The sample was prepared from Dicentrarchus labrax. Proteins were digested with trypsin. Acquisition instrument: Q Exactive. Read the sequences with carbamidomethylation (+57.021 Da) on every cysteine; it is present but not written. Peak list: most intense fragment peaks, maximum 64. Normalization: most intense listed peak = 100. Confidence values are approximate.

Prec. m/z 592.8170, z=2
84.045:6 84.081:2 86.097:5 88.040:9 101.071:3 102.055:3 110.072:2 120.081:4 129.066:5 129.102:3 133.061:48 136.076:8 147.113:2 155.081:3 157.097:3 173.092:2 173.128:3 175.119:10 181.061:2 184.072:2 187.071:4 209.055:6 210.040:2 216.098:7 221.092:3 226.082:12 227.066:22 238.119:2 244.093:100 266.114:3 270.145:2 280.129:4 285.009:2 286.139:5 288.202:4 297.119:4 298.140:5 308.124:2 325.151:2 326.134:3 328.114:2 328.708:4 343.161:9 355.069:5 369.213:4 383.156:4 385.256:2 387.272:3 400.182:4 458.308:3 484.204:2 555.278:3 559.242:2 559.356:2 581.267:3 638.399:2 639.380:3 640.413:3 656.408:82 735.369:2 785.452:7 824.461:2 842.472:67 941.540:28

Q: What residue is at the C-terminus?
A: Arginine, R.

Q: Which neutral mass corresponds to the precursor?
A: Evaluating 2 × (m/z − 1.00728) gives 1183.619 Da.

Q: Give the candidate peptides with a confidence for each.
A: DQVGEPTAVIR
How sure: 99%
Runners-up: none in contention

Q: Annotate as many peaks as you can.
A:
* 84.05 = Imm-E-H2O
* 86.10 = Imm-L/I
* 88.04 = a1
* 101.07 = Imm-Q
* 102.06 = Imm-E
* 129.10 = int(VG-CO)
* 155.08 = int(TA-H2O)
* 157.10 = int(VG)
* 173.09 = int(TA)
* 175.12 = y1
* 187.07 = int(GE)
* 216.10 = a2
* 226.08 = b2-H2O
* 227.07 = b2-NH3
* 244.09 = b2
* 270.15 = int(PTA)
* 286.14 = int(VGE)
* 288.20 = y2
* 325.15 = b3-H2O
* 326.13 = b3-NH3
* 328.71 = y6^2
* 343.16 = b3
* 369.21 = int(PTAV)
* 383.16 = b4-NH3
* 387.27 = y3
* 400.18 = b4
* 458.31 = y4
* 559.36 = y5
* 638.40 = y6-H2O
* 639.38 = y6-NH3
* 656.41 = y6
* 785.45 = y7
* 824.46 = y8-H2O
* 842.47 = y8
* 941.54 = y9

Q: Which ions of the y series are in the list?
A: y1, y2, y3, y4, y5, y6, y7, y8 and y9.

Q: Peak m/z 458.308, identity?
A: The peak at m/z 458.308 belongs to y4, i.e. the last 4 residues (AVIR), charge 1+.